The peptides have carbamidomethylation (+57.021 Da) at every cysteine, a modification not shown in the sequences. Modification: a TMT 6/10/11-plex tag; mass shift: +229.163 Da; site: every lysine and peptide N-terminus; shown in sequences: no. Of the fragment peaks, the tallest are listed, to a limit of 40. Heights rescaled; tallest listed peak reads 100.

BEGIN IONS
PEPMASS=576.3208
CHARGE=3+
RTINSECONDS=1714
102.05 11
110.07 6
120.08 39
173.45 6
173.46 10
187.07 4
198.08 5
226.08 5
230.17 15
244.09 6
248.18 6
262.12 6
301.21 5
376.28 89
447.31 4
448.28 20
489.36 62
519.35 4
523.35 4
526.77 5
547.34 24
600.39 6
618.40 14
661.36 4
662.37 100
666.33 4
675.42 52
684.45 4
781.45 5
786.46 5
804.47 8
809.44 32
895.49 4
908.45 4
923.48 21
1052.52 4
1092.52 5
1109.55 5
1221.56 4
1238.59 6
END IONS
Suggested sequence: AFVDFNEGEIK (near certain, 99%)
Modifications: only the fixed ones
Formula: C74[13C]8H125N15[15N]2O23
Calculated monoisotopic mass: 1725.9343 Da
Precursor error: +3.6 ppm
Bond coverage: 10 of 10
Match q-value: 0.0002
Source protein: Inositol polyphosphate 5-phosphatase OCRL (OCRL, Q01968)
Location: 462-472
Labelled peaks:
376.28	y1
489.36	y2
618.40	y3
675.42	y4
804.47	y5
301.21	b1
448.28	b2
547.34	b3
662.37	b4
809.44	b5
923.48	b6
1052.52	b7
1109.55	b8
1238.59	b9
600.39	y3-H2O
786.46	y5-H2O
1092.52	b8-NH3
1221.56	b9-NH3
519.35	a3
781.45	a5
895.49	a6
187.07	internal EG
226.08	internal NE-H2O
244.09	internal NE
262.12	internal FN
102.05	E immonium
120.08	F immonium
230.17	cleaved tag

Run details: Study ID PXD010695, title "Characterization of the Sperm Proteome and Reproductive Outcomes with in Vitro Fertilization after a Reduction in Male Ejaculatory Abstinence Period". Species sampled: Homo sapiens. Sample conditions: material: sperm from semen; clinical group: normal. Digestion: trypsin. Spectra were acquired by HCD fragmentation; the instrument was Orbitrap Fusion.